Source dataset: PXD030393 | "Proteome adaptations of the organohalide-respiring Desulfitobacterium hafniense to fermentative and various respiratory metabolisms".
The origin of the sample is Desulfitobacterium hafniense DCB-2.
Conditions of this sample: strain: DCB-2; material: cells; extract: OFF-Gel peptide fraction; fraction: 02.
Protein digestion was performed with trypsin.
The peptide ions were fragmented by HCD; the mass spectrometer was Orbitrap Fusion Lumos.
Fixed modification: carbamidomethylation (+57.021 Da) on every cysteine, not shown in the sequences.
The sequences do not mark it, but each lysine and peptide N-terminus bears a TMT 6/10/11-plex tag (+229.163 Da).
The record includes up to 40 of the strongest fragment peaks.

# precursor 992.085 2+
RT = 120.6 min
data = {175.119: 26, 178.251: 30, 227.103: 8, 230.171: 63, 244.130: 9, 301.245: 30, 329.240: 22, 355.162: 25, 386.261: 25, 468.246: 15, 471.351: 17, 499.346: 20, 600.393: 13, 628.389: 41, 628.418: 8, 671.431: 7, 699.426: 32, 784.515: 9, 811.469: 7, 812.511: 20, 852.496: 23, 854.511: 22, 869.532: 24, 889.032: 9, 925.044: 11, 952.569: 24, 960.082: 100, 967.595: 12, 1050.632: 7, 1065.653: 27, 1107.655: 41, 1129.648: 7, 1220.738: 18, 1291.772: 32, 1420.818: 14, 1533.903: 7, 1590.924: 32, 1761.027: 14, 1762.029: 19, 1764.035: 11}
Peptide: VGLEALGM(ox)LPEQLIVR
How sure: 99%
Calculated monoisotopic mass: 1982.1437 Da
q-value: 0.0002
Peak identities: 175.119 y1, 230.171 cleaved tag, 301.245 a1, 329.240 b1, 355.162 internal-PEQ, 386.261 b2, 468.246 internal-LPEQ, 471.351 a3, 499.346 b3, 600.393 a4, 628.389 b4, 628.418 y5, 671.431 a5, 699.426 b5, 784.515 a6, 812.511 b6, 854.511 y7, 869.532 b7, 952.569 b8-CH4SO, 960.082 precursor-CH4SO++, 967.595 y8, 1050.632 y9-CH4SO, 1065.653 b9-CH4SO, 1107.655 y10-CH4SO, 1129.648 b9, 1220.738 y11-CH4SO, 1291.772 y12-CH4SO, 1420.818 y13-CH4SO, 1533.903 y14-CH4SO, 1590.924 y15-CH4SO